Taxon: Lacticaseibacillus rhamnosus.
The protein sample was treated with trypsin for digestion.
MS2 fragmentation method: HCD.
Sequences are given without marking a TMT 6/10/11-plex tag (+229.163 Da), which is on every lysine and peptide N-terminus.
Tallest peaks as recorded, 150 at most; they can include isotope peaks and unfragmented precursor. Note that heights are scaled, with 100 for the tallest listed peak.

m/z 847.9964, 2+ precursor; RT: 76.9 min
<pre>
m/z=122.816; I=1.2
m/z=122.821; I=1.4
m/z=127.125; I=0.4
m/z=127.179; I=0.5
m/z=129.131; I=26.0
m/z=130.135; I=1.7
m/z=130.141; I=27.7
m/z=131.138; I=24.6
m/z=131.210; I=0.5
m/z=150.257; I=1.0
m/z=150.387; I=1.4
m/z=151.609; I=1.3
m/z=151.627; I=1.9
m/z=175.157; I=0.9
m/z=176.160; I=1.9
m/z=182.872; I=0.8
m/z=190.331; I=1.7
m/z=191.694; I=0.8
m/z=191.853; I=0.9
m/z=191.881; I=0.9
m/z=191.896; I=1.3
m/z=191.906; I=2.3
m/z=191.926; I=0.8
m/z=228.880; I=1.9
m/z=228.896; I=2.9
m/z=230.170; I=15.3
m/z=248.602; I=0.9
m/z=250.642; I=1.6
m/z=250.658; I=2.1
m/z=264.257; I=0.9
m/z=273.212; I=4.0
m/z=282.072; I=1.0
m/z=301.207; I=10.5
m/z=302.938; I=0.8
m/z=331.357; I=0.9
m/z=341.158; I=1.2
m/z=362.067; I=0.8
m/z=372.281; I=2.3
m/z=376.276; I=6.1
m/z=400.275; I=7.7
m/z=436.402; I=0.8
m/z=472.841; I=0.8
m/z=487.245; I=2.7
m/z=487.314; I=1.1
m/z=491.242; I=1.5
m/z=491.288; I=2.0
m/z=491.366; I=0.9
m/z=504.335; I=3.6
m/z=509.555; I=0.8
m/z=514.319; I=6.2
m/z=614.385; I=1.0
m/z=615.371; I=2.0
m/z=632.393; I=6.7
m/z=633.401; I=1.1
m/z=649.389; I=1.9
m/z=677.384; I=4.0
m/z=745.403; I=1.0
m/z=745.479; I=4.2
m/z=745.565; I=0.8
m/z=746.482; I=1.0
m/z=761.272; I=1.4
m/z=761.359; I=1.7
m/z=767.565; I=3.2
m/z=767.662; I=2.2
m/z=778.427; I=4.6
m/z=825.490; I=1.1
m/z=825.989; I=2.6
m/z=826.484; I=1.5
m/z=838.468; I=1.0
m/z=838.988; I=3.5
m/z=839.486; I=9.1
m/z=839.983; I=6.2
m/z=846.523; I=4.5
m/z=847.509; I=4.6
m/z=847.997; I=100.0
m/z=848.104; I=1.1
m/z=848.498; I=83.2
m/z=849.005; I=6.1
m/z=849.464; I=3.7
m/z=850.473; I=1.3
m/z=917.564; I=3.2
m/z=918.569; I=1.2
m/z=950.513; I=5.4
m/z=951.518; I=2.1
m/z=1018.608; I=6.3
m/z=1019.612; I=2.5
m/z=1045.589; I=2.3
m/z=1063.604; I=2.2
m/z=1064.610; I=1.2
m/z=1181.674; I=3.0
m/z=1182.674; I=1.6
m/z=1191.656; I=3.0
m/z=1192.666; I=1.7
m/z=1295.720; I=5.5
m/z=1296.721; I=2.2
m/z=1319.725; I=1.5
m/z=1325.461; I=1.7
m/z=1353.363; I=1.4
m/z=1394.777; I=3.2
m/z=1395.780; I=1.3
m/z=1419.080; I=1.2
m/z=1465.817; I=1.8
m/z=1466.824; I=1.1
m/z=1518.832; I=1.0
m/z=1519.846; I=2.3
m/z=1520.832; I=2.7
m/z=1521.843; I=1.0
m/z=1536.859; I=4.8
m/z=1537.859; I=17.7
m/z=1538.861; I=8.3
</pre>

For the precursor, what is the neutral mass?
Multiplying (m/z − 1.00728) by 2 gives a neutral mass of 1693.978 Da.

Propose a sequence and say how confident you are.
* AVNYTATIQQK: confident, 99%

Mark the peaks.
[(376.276, "y1"), (504.335, "y2"), (632.393, "y3"), (745.479, "y4"), (917.564, "y6"), (1018.608, "y7"), (1181.674, "y8"), (1295.720, "y9"), (1394.777, "y10"), (301.207, "b1"), (400.275, "b2"), (514.319, "b3"), (677.384, "b4"), (778.427, "b5"), (950.513, "b7"), (1063.604, "b8"), (1191.656, "b9"), (1319.725, "b10"), (487.314, "y2-NH3"), (614.385, "y3-H2O"), (615.371, "y3-NH3"), (1045.589, "b8-H2O"), (273.212, "a1"), (372.281, "a2"), (649.389, "a4"), (838.988, "precursor-H2O 2+"), (839.486, "precursor-NH3 2+"), (847.997, "precursor 2+"), (230.170, "tag ion"), (127.125, "reporter ion"), (129.131, "reporter ion"), (130.135, "reporter ion"), (130.141, "reporter ion"), (131.138, "reporter ion"), (633.401, "y3 isotope"), (746.482, "y4 isotope"), (839.983, "precursor-NH3 2+ isotope"), (848.498, "precursor 2+ isotope"), (849.005, "precursor 2+ 2nd isotope"), (918.569, "y6 isotope"), (951.518, "b7 isotope"), (1019.612, "y7 isotope"), (1064.610, "b8 isotope"), (1182.674, "y8 isotope"), (1192.666, "b9 isotope"), (1296.721, "y9 isotope"), (1395.780, "y10 isotope")]

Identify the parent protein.
Lysozyme (H0N82_10055, A0A7Z9DRM1), residues 427 to 437 (other genes whose proteins hold it: 2).